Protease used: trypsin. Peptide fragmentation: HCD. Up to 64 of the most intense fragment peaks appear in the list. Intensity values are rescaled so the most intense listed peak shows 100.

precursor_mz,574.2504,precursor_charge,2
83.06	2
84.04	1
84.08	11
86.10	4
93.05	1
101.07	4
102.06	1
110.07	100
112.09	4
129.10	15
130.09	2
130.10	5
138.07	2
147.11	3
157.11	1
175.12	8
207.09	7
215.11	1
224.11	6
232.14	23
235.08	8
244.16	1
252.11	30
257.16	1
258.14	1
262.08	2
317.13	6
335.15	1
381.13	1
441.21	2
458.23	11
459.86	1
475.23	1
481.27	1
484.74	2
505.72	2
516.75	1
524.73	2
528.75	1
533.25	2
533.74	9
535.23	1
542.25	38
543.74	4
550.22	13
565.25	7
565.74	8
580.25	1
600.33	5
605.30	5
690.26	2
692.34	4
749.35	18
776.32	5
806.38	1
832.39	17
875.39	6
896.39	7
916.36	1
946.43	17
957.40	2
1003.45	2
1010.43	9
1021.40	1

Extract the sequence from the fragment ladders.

Charge 2+ and m/z 574.2504 put the neutral mass of the precursor at 1146.486 Da.

The y series is read from the C-terminus and starts from water plus a proton (19.018):
y1 175.12: +156.10 = R
y2 232.14: +57.02 = G
y4 458.23: +226.09 = a gap, perhaps E + P
y5 605.30: +147.07 = F
y6 692.34: +87.04 = S
y7 749.35: +57.01 = G
y8 896.39: +147.04 = M(+15.99)
y9 1010.43: +114.04 = N
From the final y ion to the full peptide (MH+): 137.06 = H

b series, read from the N-terminus, beginning at a proton (1.007):
b2 252.11: +251.10 = a gap, perhaps H + N
b ion 690.26: +438.15 = residues left unassigned
b ion 916.36: +226.10 = a gap, perhaps E + P
Beyond the last b ion, up to the whole peptide (MH+, less water): 213.12 = a gap, perhaps G + R, or N + V

These steps get as far as HNM[Oxidation]GSF(226.10 Da)GR, leaving the gaps open.

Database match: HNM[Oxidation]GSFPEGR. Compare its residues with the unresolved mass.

226.10: PE, 226.095 by calculation
Calculated mass 1146.488 Da; observed 1146.486 Da.

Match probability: 99%
Explained peaks:
imm. E-H2O	84.04
imm. E	102.06
imm. H	110.07
imm. R-NH3	112.09
y1-H2O	157.11
y1	175.12
y2-NH3	215.11
a2	224.11
y2	232.14
b2-NH3	235.08
b2	252.11
internal NM[Oxidation]	262.08
b3-CH4SO	335.15
b3-H2O	381.13
y4-NH3	441.21
y4	458.23
y9++	505.72
parent-CH4SO++	542.25
parent-H2O++	565.25
parent-NH3++	565.74
y5	605.30
b6	690.26
y6	692.34
y7	749.35
y8-CH4SO	832.39
y8	896.39
b8	916.36
y9-CH4SO	946.43
y9	1010.43